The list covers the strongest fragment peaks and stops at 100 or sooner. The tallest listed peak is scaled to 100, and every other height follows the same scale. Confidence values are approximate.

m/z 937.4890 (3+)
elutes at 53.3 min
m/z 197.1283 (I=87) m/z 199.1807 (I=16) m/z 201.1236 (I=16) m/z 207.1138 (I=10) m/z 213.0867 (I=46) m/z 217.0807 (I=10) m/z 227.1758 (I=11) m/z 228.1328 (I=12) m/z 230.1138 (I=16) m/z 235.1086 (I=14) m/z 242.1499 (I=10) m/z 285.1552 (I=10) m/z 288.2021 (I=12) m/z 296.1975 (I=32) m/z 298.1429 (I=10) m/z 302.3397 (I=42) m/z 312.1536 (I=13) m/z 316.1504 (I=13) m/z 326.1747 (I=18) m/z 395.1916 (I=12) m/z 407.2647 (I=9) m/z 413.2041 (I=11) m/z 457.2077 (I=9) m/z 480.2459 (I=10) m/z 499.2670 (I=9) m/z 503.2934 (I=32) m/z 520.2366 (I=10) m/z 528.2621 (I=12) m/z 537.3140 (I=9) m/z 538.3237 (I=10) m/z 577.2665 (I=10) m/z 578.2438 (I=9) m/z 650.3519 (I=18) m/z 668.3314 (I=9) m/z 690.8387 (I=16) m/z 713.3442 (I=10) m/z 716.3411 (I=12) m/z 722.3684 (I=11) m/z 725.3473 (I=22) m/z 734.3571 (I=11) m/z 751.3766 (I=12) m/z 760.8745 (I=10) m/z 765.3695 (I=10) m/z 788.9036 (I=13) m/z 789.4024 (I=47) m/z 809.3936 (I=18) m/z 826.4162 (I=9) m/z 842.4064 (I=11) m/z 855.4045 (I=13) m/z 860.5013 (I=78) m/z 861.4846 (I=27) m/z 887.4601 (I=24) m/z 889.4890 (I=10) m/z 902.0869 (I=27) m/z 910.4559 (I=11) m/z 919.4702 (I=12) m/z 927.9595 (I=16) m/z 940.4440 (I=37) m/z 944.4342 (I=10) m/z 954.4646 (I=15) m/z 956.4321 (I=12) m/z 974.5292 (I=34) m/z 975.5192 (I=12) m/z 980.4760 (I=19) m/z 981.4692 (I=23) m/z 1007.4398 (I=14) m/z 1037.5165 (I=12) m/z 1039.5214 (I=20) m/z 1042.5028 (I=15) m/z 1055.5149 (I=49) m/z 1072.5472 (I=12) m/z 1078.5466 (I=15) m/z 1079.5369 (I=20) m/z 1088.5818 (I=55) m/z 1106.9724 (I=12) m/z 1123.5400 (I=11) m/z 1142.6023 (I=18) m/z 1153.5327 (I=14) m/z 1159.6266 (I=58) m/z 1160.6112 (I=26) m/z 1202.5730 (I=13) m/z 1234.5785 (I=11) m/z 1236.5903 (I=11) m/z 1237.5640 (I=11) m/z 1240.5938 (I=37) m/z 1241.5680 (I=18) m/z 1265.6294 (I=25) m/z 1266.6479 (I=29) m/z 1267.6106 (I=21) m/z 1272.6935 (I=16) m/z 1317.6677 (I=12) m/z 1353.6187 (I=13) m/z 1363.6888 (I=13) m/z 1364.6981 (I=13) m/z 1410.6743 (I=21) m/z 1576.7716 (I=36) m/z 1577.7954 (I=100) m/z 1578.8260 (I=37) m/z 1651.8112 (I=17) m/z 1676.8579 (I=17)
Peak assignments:
288.2021,y2
503.2934,y4
650.3519,y5
860.5013,y7
974.5292,y8
1088.5818,y9
1159.6266,y10
1272.6935,y11
316.1504,b3
954.4646,b9
1055.5149,b10
528.2621,b10++
1267.6106,b12
690.8387,b13++
734.3571,b14++
1651.8112,b16
826.4162,b16++
1142.6023,y10-NH3
298.1429,b3-H2O
1037.5165,b10-H2O
725.3473,b14-H2O++
760.8745,b15-H2O++
910.4559,b18-NH3++
1072.5472,b21-NH3++
413.2041,internal PDLS
Candidate: VSEGRPEQATPDLSALANNPLFSQLR (confidence 99%)
PTMs: none
Elemental formula: C121H196N36O41
Calculated mass: 2809.4359 Da
Error: +3.3 ppm
Matched intensity: 29%
Cleavages seen: 14 of 25
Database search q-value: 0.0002

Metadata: The sample analysed here came from Giardia duodenalis assemblage B. Sample conditions: strain: WBC6; material: trophozoites; genotype: wild type (untransfected); medium: modified TYI-S-33. Digestion protease: trypsin. MS2 spectra: HCD, acquired on Q Exactive HF.